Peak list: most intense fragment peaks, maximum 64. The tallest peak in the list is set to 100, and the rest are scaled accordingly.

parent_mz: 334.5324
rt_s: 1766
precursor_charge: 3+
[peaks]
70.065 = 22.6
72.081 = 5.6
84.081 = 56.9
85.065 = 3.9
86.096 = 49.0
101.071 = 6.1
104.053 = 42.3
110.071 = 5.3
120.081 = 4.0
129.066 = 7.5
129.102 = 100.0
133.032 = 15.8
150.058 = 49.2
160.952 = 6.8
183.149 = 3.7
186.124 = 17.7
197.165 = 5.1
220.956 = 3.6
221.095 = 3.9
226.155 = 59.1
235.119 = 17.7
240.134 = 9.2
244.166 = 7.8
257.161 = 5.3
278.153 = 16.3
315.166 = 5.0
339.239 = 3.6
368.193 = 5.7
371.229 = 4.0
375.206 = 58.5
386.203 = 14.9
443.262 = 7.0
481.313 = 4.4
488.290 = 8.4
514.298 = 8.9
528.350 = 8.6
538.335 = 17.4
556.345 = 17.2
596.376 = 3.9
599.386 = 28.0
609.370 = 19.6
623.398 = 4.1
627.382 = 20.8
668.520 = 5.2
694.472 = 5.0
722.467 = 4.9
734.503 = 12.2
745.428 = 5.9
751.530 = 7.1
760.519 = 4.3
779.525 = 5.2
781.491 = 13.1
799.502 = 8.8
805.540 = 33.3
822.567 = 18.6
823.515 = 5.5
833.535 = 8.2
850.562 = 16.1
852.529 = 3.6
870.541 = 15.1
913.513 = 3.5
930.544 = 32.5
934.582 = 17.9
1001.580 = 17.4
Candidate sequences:
1. AGKEKLPKM, 99%
Modifications: none
Chemical formula: C44H80N12O12S
Theoretical neutral mass: 1000.5739 Da
Matched intensity: 51%
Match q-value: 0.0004
From protein: Caspase-2 (CASP2, P42575)
Location: 348-356
Precursor neutral mass: 1000.575 Da
What each peak is: {"y1": 150.058, "y2": 278.153, "y3": 375.206, "y4": 488.290, "y6": 745.428, "y8": 930.544, "b2": 129.066, "b3": 257.161, "b4": 386.203, "b5": 514.298, "b6": 627.382, "b8": 852.529, "y8-NH3": 913.513, "b3-NH3": 240.134, "b3-H2O(2+)": 120.081, "b4-H2O": 368.193, "b6-H2O": 609.370, "a2": 101.071, "a6": 599.386, "prec": 1001.580, "int GKE": 315.166, "int KLP": 339.239, "int EKL": 371.229, "int GKEK": 443.262, "imm. P": 70.065, "imm. K-NH3": 84.081, "imm. L/I": 86.096, "imm. M": 104.053}

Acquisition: The study's record names Homo sapiens and Human immunodeficiency virus 1. Sample details: strain: CD4.221-C*12:02; material: B lymphoblastoid cells; treatment: HIV-1 NL4-3 PolV472A infection; genotype: virus Pol V472A mutant; time: 3 days post infection; extract: HLA class I peptides (W6/32 immunoprecipitation); fraction: even fraction pool. Proteolytic digestion was not part of the sample preparation. The instrument was Q Exactive HF.